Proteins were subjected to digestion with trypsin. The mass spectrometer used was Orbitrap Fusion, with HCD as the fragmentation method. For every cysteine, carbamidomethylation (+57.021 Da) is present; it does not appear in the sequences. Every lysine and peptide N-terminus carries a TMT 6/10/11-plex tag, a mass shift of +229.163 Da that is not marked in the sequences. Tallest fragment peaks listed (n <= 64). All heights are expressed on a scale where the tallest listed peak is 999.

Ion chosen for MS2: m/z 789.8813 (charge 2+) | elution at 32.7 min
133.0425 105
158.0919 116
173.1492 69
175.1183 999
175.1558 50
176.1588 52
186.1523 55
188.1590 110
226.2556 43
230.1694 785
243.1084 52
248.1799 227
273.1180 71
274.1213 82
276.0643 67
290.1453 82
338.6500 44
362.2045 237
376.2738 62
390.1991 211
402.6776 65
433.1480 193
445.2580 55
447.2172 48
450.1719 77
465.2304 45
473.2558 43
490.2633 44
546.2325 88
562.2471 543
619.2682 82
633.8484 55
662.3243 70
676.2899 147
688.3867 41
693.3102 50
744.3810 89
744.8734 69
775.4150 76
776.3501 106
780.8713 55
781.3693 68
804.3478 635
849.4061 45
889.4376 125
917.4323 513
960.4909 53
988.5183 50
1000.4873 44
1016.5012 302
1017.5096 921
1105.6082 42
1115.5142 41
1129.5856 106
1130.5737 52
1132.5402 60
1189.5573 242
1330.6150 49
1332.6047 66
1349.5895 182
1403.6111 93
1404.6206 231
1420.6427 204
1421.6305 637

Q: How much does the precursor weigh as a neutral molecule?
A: Result 1577.748 Da; calc: (m/z − 1.00728) × 2.

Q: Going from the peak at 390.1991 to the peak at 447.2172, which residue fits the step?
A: The distance between the peaks is 57.0181, which fits the residue mass of glycine (G), 57.0215.

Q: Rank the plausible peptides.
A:
#1 CGDGGQLVLCDR, probability 0.99

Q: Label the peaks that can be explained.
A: y1 +R = 175.1183; y2 +D = 290.1453; y3 +C = 450.1719; y5 +VL = 662.3243; y6 +L = 775.4150; y8 +GQ = 960.4909; y9 +G = 1017.5096; y10 +D = 1132.5402; y11 +G = 1189.5573; b1 +C = 390.1991; b2 +G = 447.2172; b3 +D = 562.2471; b4 +G = 619.2682; b5 +G = 676.2899; b6 +Q = 804.3478; b7 +L = 917.4323; b8 +V = 1016.5012; b9 +L = 1129.5856; y1-NH3 = 158.0919; y2-NH3 = 273.1180; y3-NH3 = 433.1480; y4-NH3 = 546.2325; y9-NH3 = 1000.4873; y10-NH3 = 1115.5142; a1 = 362.2045; a6 = 776.3501; a7 = 889.4376; precursor-H2O^2 = 780.8713; precursor-NH3^2 = 781.3693; internal GGQ = 243.1084; internal LC = 274.1213; internal CD = 276.0643; immonium C(cam) = 133.0425; cleaved tag = 230.1694